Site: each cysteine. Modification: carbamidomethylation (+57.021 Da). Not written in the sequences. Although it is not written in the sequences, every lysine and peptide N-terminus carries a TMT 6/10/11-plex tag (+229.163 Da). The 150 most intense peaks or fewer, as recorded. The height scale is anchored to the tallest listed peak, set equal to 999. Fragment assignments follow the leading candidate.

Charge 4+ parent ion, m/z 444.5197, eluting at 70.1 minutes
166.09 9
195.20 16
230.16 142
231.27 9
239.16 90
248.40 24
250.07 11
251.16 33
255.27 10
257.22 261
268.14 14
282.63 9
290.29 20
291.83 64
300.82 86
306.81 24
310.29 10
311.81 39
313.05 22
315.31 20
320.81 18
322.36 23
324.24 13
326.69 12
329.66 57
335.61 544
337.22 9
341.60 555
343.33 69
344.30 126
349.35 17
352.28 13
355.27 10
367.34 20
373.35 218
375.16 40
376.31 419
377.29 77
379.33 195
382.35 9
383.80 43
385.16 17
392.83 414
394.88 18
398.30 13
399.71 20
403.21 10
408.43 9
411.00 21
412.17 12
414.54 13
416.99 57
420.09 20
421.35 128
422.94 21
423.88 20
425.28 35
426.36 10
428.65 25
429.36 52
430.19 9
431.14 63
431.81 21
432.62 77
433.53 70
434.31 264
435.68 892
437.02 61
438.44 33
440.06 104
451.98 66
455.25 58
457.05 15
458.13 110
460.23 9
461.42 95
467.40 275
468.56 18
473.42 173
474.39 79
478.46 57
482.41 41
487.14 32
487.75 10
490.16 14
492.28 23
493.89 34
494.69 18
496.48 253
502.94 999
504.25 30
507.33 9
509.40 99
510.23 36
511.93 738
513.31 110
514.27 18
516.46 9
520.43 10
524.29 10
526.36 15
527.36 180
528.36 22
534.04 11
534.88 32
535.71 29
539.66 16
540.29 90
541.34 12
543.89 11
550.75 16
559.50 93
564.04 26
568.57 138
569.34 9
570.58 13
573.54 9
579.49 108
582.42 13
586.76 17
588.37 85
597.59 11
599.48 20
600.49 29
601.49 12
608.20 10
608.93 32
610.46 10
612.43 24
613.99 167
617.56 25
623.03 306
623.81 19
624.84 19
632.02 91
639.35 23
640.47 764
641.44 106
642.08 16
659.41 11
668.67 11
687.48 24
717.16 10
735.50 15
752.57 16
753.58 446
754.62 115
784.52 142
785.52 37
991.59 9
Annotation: 257.22: y2++ | 300.82: y3++ | 341.60: y7+++ | 343.33: b1 | 344.30: y4++ | 376.31: y1 | 377.29: y1 isotope | 379.33: y8+++ | 392.83: y5++ | 434.31: y6-H2O++ | 467.40: b11+++ | 496.48: b7++ | 502.94: y7-H2O++ | 509.40: b3-H2O | 510.23: b3-H2O isotope | 511.93: y7++ | 513.31: y2 | 514.27: y2 isotope | 527.36: b3 | 528.36: b3 isotope | 559.50: y8-H2O++ | 568.57: y8++ | 579.49: b9-H2O++ | 588.37: b9++ | 600.49: y3 | 601.49: y3 isotope | 623.03: b10-H2O++ | 632.02: b10++ | 640.47: b4 | 641.44: b4 isotope | 687.48: y4 | 753.58: b5 | 754.62: b5 isotope | 784.52: y5 | 785.52: y5 isotope
Assignment: LPSLLHTPSSHK
Confidence: confident, 99%
Molecular formula: C75[13C]8H137N19[15N]2O21 | Calculated mass: 1774.0507 Da | Error: -0.6 ppm | Intensity explained: 60% | Bonds covered: 9 of 11 | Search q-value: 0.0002 | Organism: Homo sapiens | Residues the ladder does not order: P2-S3, H6-T7

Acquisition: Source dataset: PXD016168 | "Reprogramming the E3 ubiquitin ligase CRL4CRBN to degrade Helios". organism=Homo sapiens. Sample conditions: run type: fraction series; strain: Jurkat; material: cells; health: T-cell acute lymphoblastic leukemia cell line; time: 4 hours; tmt channels: vehicle (DMSO) x3, ALV1 1 µM, ALV2 1 µM; fraction: 16. Peptides were generated by digestion with trypsin. Instrument: Orbitrap Fusion Lumos; fragmentation: CID. Low-resolution MS/MS; allow 0.5 m/z on fragment masses.